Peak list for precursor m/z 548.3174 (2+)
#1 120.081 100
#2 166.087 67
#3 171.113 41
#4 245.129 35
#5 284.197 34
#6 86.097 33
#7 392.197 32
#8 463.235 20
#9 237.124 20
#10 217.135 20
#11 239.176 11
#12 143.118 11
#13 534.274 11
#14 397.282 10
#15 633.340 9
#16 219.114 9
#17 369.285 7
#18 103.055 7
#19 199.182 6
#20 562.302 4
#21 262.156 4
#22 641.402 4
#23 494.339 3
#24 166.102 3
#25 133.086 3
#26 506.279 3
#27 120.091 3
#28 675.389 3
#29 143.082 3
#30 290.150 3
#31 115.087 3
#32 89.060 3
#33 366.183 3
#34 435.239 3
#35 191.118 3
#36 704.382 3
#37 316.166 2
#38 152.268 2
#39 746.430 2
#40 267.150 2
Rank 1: VALIPFFAAF - 99%
Modified residues: none | Elemental formula: C58H82N10O11 | Calculated monoisotopic mass: 1094.6165 Da | Precursor mass error: +3.5 ppm | Intensity explained: 86% | Bond coverage: 7 of 9 | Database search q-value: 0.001 | Protein match: Beta-lactamase (A0A1U7PGS7) | Location: 8-17 | Protein's organism: Bacillus subtilis | Neutral mass: 1094.620 Da | Specificity: one end was not made by the enzyme | Order taken from the database: V1-A2, F7-A8
Identified fragments: [(86.097, "Imm-L/I"), (115.087, "int(AA-CO)"), (120.081, "Imm-F"), (143.082, "int(AA)"), (143.118, "a2+"), (166.087, "y1+"), (171.113, "b2+"), (217.135, "int(PF-CO)"), (219.114, "y2-H2O+"), (237.124, "y2+"), (245.129, "int(PF)"), (284.197, "b3+"), (290.150, "y3-H2O+"), (366.183, "int(FFA)"), (369.285, "a4+"), (392.197, "int(PFF)"), (397.282, "b4+"), (463.235, "int(PFFA)"), (494.339, "b5+"), (534.274, "int(PFFAA)"), (641.402, "b6+")]

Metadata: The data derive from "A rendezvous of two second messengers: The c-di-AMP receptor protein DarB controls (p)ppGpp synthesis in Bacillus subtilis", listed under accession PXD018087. The origin of the sample is Bacillus subtilis subsp. subtilis str. 168. Sample details: strain: 168; material: affinity pull-down eluate; extract: SDS-PAGE gel band, in-gel trypsin digest. Protein cleavage by trypsin. The fragments were produced by HCD.